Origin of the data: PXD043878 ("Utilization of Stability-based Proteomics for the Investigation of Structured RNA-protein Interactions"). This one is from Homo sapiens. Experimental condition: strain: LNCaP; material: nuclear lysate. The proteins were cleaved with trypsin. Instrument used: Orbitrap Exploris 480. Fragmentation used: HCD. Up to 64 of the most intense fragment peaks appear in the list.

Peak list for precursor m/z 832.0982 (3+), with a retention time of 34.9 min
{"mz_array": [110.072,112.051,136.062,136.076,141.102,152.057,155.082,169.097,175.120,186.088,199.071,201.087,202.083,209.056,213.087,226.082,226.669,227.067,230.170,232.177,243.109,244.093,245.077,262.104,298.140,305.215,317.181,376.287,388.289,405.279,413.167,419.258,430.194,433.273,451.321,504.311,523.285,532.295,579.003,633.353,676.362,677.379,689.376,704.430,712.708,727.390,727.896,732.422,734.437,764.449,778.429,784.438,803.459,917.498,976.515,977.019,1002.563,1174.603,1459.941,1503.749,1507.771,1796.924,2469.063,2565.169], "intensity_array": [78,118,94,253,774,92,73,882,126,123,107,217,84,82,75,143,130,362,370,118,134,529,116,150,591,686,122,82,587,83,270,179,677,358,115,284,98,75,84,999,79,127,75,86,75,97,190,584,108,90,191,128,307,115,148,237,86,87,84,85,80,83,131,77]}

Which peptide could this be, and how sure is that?
(tmtpro)-QAEVANQETK(tmtpro)EDLPAEN
Match probability: 0.99
Competing matches: none

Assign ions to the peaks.
244.093 = y2-H2O; 245.077 = y2-NH3; 262.104 = y2; 298.140 = int. PAE; 305.215 = whole tag; 405.279 = a1; 413.167 = y4-NH3; 430.194 = y4; 433.273 = b1; 504.311 = b2; 633.353 = b3; 677.379 = int. K(tmtpro)ED; 704.430 = a4; 732.422 = b4; 778.429 = int. TK(tmtpro)ED; 803.459 = b5; 917.498 = b6; 976.515 = b12++; 977.019 = b12++ 13C; 1174.603 = b8

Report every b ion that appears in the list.
b1, b2, b3, b4, b5, b6, b8 and b12.